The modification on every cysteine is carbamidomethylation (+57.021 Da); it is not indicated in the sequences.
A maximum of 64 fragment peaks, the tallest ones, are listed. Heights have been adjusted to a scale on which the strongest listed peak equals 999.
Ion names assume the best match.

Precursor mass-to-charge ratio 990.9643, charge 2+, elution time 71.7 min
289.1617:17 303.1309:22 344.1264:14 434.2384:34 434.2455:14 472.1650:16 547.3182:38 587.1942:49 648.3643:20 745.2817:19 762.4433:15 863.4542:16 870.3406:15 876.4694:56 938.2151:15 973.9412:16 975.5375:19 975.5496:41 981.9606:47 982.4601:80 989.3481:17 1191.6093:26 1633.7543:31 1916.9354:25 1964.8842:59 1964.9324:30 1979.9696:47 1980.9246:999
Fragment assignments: 303.1309 [b3], 434.2384 [y4], 472.1650 [b5-NH3], 547.3182 [y5], 587.1942 [b6-NH3], 648.3643 [y6], 876.4694 [y8], 975.5496 [y9], 981.9606 [p-H2O++], 982.4601 [p-NH3++], 989.3481 [b9-NH3], 1191.6093 [y11]
Best hit: QSSGEDWTDVDLTLSTAR (90%)
Calculated mass: 1979.9072 Da | Mass error: +3.4 ppm | Share of listed intensity explained: 25% | Cleavages seen: 7 of 17 | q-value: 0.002 | Neutral mass: 1979.914 Da | Order not fixed by the main ion series: Q1-S3, G4-W7, T8-D9, D11-L12, S15-R18

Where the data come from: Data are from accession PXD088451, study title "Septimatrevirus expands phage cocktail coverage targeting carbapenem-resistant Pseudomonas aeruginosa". Digestion enzyme: trypsin. Mass spectrometer used: timsTOF HT.